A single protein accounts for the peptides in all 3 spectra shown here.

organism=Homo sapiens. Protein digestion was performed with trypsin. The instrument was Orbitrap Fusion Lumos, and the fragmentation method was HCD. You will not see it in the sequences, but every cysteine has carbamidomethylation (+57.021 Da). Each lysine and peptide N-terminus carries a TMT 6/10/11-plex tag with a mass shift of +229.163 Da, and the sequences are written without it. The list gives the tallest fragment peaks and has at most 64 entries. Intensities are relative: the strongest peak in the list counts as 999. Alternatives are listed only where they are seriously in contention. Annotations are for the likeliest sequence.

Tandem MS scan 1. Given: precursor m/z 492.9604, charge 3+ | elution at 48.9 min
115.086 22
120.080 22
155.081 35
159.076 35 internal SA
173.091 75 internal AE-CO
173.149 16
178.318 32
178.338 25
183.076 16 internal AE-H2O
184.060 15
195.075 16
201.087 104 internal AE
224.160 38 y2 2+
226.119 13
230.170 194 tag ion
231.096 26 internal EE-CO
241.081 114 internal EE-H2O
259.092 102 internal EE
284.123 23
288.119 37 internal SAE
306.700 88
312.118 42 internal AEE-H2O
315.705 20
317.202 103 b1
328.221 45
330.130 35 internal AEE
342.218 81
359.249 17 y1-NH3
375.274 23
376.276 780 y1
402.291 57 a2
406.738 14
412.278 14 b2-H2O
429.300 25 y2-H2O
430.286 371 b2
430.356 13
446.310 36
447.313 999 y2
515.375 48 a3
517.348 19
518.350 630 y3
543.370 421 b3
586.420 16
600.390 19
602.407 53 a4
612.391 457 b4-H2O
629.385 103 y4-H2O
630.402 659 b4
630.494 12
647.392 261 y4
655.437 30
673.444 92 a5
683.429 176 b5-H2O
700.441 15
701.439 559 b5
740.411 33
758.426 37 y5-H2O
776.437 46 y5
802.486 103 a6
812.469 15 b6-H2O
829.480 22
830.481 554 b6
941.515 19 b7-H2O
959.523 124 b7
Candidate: SLLSAEEAAK (0.99)

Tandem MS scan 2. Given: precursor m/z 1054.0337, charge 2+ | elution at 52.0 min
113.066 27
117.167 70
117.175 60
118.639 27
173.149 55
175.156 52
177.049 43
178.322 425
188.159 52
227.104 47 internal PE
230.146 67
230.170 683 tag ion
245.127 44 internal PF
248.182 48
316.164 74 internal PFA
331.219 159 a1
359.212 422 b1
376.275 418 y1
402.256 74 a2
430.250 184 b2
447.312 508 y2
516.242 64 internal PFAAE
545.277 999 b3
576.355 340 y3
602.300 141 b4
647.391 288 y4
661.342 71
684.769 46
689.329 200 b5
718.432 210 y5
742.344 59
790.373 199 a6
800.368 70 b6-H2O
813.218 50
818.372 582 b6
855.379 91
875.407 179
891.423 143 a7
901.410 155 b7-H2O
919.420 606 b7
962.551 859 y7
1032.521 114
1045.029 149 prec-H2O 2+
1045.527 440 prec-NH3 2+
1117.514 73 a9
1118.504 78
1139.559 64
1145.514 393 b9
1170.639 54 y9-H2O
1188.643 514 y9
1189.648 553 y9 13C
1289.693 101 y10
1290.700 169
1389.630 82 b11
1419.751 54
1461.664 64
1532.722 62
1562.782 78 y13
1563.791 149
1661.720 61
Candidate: EADGSETPEPFAAEAK (0.99)

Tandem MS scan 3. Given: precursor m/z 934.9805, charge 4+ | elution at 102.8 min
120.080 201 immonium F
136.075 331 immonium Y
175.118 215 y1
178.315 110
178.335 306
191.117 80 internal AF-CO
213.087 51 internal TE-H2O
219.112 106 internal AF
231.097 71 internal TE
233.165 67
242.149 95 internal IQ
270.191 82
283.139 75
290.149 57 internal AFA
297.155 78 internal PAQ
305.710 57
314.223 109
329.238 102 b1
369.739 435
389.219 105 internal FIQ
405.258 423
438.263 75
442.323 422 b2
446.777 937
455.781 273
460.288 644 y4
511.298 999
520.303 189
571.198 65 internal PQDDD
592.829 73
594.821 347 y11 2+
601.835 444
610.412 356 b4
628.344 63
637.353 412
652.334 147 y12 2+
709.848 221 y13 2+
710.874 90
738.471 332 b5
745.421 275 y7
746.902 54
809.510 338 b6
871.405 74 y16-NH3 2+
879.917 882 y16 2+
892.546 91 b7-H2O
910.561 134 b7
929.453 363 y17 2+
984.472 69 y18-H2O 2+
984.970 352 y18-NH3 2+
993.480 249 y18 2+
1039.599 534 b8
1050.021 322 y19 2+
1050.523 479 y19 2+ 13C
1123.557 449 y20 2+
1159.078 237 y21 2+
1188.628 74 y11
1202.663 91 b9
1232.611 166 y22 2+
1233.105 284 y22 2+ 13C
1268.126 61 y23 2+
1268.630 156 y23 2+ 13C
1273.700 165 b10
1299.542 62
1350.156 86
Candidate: VLPAQATEYAFAFIQVPQDDDARTDAVDSVVR (0.99)

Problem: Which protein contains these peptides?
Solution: Staphylococcal nuclease domain-containing protein 1 (SND1, Q7KZF4).

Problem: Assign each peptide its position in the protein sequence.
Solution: EADGSETPEPFAAEAK (234-249), SLLSAEEAAK (642-651), VLPAQATEYAFAFIQVPQDDDARTDAVDSVVR (788-819).

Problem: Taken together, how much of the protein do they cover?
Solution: The peptides include 58 of the 910 residues of the protein (6%).